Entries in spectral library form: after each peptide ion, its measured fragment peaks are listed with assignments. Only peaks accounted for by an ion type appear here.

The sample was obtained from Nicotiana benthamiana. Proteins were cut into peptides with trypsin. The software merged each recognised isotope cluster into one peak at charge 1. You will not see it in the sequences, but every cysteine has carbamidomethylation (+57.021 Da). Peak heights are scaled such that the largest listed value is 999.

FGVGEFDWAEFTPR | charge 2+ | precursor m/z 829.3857
120.081	528	F immonium
129.102	153	GV-CO internal
157.097	80	GV internal
159.092	61	W immonium
175.119	114	y_1
177.102	61	a_2
187.071	99	GE internal
205.097	370	b_2
255.145	54	y_2-NH3
272.172	230	y_2
286.139	58	VGE internal
304.165	78	b_3
334.139	70	GEF internal
343.161	63	GVGE internal
361.187	73	b_4
373.219	176	y_3
462.235	120	a_5
472.218	44	b_5-H2O
490.229	79	b_5
520.287	209	y_4
649.329	282	y_5
720.367	533	y_6
906.446	643	y_7
1021.472	707	y_8
1168.542	920	y_9
1297.584	244	y_10
1354.606	999	y_11
1510.701	53	y_13
How sure: very high, 99%